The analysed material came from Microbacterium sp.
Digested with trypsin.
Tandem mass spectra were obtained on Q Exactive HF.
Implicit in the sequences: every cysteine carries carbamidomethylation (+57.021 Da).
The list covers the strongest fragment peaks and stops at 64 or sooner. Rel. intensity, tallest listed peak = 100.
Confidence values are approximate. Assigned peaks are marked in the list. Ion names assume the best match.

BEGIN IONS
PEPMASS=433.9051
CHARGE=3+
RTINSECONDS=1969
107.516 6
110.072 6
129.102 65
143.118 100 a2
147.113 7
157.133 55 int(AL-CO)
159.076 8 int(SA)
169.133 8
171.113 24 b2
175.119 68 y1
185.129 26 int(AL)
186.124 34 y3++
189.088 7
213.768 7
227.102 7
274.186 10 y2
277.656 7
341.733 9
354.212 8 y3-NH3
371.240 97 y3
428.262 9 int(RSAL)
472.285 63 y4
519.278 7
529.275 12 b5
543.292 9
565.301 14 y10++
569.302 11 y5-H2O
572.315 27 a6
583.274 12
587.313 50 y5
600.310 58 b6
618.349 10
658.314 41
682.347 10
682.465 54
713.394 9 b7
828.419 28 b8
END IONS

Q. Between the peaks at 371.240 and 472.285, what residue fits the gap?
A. The gap is 101.045, which matches threonine (T), residue mass 101.048.

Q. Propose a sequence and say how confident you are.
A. AVDRSALDTPVR
Estimated confidence: 0.99
Runners-up: none close